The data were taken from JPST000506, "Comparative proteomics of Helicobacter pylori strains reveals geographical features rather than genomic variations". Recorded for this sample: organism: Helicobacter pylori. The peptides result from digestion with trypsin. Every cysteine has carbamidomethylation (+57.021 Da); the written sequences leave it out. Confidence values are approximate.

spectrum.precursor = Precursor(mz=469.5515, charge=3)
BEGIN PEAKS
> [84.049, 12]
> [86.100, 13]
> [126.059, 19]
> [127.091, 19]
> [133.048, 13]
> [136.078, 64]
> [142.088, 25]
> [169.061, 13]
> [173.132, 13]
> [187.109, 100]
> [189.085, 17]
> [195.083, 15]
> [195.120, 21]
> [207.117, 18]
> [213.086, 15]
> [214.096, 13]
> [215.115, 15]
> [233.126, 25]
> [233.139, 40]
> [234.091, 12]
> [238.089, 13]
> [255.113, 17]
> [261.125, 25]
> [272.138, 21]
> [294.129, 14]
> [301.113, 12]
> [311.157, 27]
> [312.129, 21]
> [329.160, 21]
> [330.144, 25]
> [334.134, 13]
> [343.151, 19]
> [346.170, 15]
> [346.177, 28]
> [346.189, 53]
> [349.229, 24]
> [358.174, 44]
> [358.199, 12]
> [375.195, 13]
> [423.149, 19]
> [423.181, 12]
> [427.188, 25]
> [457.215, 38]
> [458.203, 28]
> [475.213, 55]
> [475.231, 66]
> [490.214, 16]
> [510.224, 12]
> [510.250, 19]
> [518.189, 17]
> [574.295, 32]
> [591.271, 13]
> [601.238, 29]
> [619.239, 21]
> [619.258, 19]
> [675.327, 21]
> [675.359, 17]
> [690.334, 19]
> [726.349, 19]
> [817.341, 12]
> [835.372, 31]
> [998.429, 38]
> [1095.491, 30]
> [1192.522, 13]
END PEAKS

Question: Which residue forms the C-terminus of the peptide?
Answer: R, arginine.

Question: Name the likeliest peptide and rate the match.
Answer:
1. DVPPYCTVEGNR (confidence 99%)

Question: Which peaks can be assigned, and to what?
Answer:
* 346.189 = y3
* 475.231 = y4
* 574.295 = y5
* 835.372 = y7
* 998.429 = y8
* 1095.491 = y9
* 1192.522 = y10
* 272.138 = y2-NH3
* 329.160 = y3-NH3
* 457.215 = y4-H2O
* 458.203 = y4-NH3
* 187.109 = a2
* 301.113 = EGN internal
* 358.174 = PPY internal
* 619.258 = PPYCT internal
* 136.078 = immonium Y

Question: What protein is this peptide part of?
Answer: Acyl-[acyl-carrier-protein]--UDP-N-acetylglucosamine O-acyltransferase (lpxA, O25927, Helicobacter pylori), residues 176 to 187.

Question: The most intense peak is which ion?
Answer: You are looking at a2 at m/z 187.109, which corresponds to the first 2 residues (DV), charge 1+, minus CO.